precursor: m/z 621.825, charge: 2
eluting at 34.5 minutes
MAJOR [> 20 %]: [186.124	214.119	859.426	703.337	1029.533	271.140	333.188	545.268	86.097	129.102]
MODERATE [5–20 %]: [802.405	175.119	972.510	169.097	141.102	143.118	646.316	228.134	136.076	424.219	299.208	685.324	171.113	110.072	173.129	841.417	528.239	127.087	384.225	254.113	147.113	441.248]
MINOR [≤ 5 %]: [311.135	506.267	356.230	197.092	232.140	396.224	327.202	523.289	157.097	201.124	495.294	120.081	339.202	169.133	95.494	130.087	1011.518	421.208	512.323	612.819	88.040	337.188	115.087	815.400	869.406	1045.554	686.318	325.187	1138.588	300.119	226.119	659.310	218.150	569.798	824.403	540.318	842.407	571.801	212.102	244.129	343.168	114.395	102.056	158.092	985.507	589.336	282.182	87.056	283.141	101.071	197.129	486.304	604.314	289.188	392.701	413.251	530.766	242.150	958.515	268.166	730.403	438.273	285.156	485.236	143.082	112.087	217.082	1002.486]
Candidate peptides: {"NVGLGVGTPDTGR": 0.99}
PTMs: none | Molecular formula: C51H87N17O19
Marked peaks: 86.097 -> imm(L/I); 87.056 -> a(1); 88.040 -> imm(D); 112.087 -> imm(R-NH3); 129.102 -> VG-CO internal; 143.118 -> GL-CO internal; 157.097 -> VG internal; 158.092 -> y(1)-NH3; 171.113 -> GL internal; 175.119 -> y(1); 186.124 -> a(2); 197.092 -> b(2)-NH3; 214.119 -> b(2); 217.082 -> DT internal; 228.134 -> GLG internal; 232.140 -> y(2); 254.113 -> b(3)-NH3; 271.140 -> b(3); 327.202 -> VGLG internal; 333.188 -> y(3); 343.168 -> y(7)-H2O^2; 356.230 -> a(4); 384.225 -> b(4); 392.701 -> y(8)-H2O^2; 413.251 -> a(5); 421.208 -> y(9)-H2O^2; 424.219 -> b(5)-NH3; 441.248 -> b(5); 506.267 -> y(11)-H2O^2; 512.323 -> a(6); 523.289 -> b(6)-NH3; 528.239 -> y(5)-NH3; 540.318 -> b(6); 545.268 -> y(5); 612.819 -> prec-H2O^2; 646.316 -> y(6); 685.324 -> y(7)-H2O; 703.337 -> y(7); 802.405 -> y(8); 841.417 -> y(9)-H2O; 842.407 -> y(9)-NH3; 859.426 -> y(9); 972.510 -> y(10); 1011.518 -> b(11); 1029.533 -> y(11)

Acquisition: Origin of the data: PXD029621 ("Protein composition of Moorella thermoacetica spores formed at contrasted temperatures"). The sample material stems from Moorella thermoacetica ATCC 39073. Recorded for this sample: strain: ATCC 39073; material: spores; treatment: sporulation at 55 °C; medium: meat liver agar; extract: total spore protein extract. The enzyme used for digestion was trypsin. Acquisition details: instrument Exactive Plus, fragmentation HCD.